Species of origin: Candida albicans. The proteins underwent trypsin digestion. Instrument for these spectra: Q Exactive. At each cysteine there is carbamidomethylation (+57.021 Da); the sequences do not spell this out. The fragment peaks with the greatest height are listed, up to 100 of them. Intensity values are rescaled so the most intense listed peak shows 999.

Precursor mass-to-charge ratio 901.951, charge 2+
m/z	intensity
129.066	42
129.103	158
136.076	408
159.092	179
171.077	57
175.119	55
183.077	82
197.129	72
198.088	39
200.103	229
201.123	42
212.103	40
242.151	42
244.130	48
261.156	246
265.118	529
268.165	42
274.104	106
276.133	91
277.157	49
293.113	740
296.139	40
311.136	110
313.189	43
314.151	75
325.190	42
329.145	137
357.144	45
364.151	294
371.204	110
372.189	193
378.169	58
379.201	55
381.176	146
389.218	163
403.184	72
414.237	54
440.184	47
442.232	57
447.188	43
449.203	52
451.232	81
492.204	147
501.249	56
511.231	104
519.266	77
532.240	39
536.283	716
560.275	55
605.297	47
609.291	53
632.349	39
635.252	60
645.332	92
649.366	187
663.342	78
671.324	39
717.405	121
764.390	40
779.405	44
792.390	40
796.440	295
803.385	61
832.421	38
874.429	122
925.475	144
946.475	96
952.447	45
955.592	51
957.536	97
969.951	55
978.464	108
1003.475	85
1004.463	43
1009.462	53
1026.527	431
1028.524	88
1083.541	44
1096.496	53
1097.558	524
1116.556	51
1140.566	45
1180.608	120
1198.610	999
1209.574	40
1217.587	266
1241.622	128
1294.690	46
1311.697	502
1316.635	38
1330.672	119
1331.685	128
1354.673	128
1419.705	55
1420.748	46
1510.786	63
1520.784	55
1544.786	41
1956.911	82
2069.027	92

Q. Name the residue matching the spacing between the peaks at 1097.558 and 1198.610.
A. The spacing of 101.052 matches threonine (T), whose residue mass is 101.048.

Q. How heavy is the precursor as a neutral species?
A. In daltons, 1801.887, from (m/z − 1.00728) × 2.

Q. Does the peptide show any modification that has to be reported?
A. No reportable modification.

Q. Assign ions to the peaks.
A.
m/z 261.156: y2+
m/z 389.218: y3+
m/z 536.283: y4+
m/z 649.366: y5+
m/z 796.440: y6+
m/z 925.475: y7+
m/z 1026.527: y8+
m/z 1097.558: y9+
m/z 1198.610: y10+
m/z 1311.697: y11+
m/z 1510.786: y13+
m/z 293.113: b2+
m/z 364.151: b3+
m/z 492.204: b4+
m/z 605.297: b5+
m/z 129.103: y1-H2O+
m/z 244.130: y2-NH3+
m/z 371.204: y3-H2O+
m/z 372.189: y3-NH3+
m/z 632.349: y5-NH3+
m/z 779.405: y6-NH3+
m/z 1180.608: y10-H2O+
m/z 265.118: a2+
m/z 200.103: AQ internal
m/z 242.151: QL internal
m/z 276.133: FQ internal
m/z 311.136: EAQ-H2O internal
m/z 313.189: AQL internal
m/z 329.145: EAQ internal
m/z 378.169: TEF internal
m/z 403.184: TATE internal
m/z 414.237: AQLT internal
m/z 442.232: EAQL internal
m/z 449.203: ATEF internal
m/z 136.076: Imm-Y

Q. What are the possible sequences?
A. YEAQLTATEFIFQNK - high, 99%

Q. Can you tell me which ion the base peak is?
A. The m/z 1198.610 peak is y10+, meaning the last 10 residues (TATEFIFQNK), charge 1+.